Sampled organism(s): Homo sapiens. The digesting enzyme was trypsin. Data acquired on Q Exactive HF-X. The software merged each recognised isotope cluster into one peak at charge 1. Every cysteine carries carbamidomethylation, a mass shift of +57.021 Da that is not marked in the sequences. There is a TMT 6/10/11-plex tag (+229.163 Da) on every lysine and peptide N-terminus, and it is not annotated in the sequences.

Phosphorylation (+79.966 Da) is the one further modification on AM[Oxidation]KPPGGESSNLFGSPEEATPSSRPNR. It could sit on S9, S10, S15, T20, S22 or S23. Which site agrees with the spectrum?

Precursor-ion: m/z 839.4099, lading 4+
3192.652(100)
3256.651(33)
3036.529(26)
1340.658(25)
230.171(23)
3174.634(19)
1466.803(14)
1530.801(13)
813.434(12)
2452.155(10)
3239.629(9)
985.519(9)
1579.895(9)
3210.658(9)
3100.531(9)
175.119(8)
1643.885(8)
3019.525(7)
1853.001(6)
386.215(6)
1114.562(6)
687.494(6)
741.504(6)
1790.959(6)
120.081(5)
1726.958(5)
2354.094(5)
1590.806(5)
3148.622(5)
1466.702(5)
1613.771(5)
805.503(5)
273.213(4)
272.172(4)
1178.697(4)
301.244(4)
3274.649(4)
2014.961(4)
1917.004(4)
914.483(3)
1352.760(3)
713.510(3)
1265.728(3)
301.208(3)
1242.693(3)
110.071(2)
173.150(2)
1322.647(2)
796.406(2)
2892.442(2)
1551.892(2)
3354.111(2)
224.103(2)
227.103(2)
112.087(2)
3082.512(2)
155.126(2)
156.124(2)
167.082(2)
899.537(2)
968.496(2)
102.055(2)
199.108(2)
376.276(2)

The modification is assigned to S15: AM[Oxidation]KPPGGESSNLFGS[Phospho]PEEATPSSRPNR. Judged by b11 at 1530.801, b12 at 1643.885 and b13 at 1790.959, the fit is to S15 and not to S10. It is S15, and not T20, that fits y9 at 985.519, y10 at 1114.562 and y12 at 1340.658. There is a fit between b11 at 1530.801, b12 at 1643.885 and b13 at 1790.959 and S15, and none between b11 at 1530.801, b12 at 1643.885 and b13 at 1790.959 and S9.

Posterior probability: 0.99
Interpreted peaks: imm(E) (102.06) | imm(R-NH3) (112.09) | imm(F) (120.08) | y1 (175.12) | whole tag (230.17) | a1 (273.21) | b1 (301.21) | y3 (386.22) | b3-CH4SO (741.50) | y7-NH3 (796.41) | b3 (805.50) | y7 (813.43) | y8 (914.48) | y9-NH3 (968.50) | y9 (985.52) | y10 (1114.56) | b8-CH4SO (1178.70) | b8 (1242.69) | b9-CH4SO (1265.73) | y12-H2O (1322.65) | y12 (1340.66) | b10-CH4SO (1352.76) | y14-H3PO4 (1466.70) | b11-CH4SO (1466.80) | b11 (1530.80) | b12-CH4SO (1579.90) | y15-H3PO4 (1613.77) | b12 (1643.89) | b13-CH4SO (1726.96) | b13 (1790.96) | b15-H3PO4 (1917.00) | b15 (2014.96) | y24-H3PO4 (2452.16) | b26-H3PO4 (3082.51)